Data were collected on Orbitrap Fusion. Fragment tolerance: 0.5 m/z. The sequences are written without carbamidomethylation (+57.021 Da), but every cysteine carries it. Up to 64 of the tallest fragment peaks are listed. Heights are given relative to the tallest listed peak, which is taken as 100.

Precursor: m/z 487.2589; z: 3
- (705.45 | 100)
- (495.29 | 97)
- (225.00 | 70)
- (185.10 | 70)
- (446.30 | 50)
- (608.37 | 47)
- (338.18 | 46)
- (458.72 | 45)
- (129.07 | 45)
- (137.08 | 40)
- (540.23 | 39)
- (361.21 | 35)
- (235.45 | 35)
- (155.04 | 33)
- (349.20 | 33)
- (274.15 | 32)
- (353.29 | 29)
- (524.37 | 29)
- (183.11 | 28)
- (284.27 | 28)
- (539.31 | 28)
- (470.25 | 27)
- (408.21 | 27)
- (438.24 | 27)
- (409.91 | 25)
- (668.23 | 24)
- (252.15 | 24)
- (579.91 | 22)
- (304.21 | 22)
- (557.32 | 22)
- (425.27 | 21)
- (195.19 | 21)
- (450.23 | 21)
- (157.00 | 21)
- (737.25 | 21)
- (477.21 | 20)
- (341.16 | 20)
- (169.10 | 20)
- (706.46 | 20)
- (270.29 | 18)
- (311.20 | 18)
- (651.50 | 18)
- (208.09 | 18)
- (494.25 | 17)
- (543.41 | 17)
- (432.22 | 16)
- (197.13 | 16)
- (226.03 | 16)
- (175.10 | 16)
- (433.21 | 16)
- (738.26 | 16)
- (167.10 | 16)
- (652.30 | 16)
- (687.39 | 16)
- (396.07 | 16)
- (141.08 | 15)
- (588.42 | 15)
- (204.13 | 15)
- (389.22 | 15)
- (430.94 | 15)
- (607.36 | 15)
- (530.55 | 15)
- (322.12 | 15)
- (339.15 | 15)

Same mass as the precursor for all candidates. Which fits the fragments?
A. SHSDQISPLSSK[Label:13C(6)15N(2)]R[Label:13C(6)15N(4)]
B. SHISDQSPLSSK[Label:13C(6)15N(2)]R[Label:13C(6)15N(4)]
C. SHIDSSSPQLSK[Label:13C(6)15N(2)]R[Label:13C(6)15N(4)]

Chosen: B (SHISDQSPLSSK[Label:13C(6)15N(2)]R[Label:13C(6)15N(4)]).

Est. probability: 0.99
Assignments: y(6) = 705.45 | y(4) = 495.29 | b(2) = 225.00 | y(1) = 185.10 | y(5) = 608.37 | b(3) = 338.18 | b(5) = 540.23 | y(6) 2+ = 353.29 | y(3) = 408.21 | b(6) = 668.23 | y(2)-NH3 = 304.21 | b(4) = 425.27 | y(6) iso1 = 706.46 | a(2) = 197.13 | y(1)-H2O = 167.10